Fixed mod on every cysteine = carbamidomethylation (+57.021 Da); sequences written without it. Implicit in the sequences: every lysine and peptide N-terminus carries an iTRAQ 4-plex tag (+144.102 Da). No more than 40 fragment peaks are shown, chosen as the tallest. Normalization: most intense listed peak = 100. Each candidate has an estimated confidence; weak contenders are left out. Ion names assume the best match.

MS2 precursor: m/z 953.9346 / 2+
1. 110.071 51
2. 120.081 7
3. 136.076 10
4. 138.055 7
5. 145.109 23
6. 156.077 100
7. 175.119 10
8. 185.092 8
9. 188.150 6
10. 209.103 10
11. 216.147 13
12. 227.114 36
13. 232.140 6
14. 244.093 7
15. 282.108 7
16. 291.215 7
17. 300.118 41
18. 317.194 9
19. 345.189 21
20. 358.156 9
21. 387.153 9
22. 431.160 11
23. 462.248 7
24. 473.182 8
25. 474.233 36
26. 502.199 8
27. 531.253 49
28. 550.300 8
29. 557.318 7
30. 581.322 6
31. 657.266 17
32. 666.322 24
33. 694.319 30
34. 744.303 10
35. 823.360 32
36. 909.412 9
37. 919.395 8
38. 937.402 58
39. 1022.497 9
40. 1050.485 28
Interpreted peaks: {"156.08": "y1+ +H", "227.11": "y2+ +A", "358.16": "y3+ +M", "473.18": "y4+ +D", "657.27": "y6+ +PS", "744.30": "y7+ +S", "216.15": "b1+ +A", "345.19": "b2+ +E", "474.23": "b3+ +E", "531.25": "b4+ +G", "694.32": "b5+ +Y", "823.36": "b6+ +E", "937.40": "b7+ +N", "1050.49": "b8+ +L", "209.10": "y2-H2O+", "919.40": "b7-H2O+", "188.15": "a1+", "317.19": "a2+", "666.32": "a5+", "909.41": "a7+", "1022.50": "a8+", "185.09": "internal-SP", "244.09": "internal-EN", "282.11": "internal-PSD-H2O", "300.12": "internal-PSD", "387.15": "internal-SPSD", "431.16": "internal-PSDM", "502.20": "internal-PSDMA", "110.07": "Imm-H", "136.08": "Imm-Y", "145.11": "whole tag"}
Matches:
1. AEEGYENLLSPSDMAH, 99%
Theoretical neutral mass: 1905.8536 Da
Precursor mass error: +0.5 ppm
Intensity explained: 92%
Bonds covered: 14 of 15
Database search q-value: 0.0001
Protein: Alpha-2-macroglobulin receptor-associated protein (Lrpap1, P55302)
Protein positions: 199-214
Specificity: one end was not made by the enzyme

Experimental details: Sample origin: Mus musculus. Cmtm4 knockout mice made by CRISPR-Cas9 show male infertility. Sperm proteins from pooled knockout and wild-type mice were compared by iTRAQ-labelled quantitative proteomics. Sample details: material: sperm; itraq mix: Cmtm4 knockout and wild type. Digestion: trypsin. Source instrument: Q Exactive.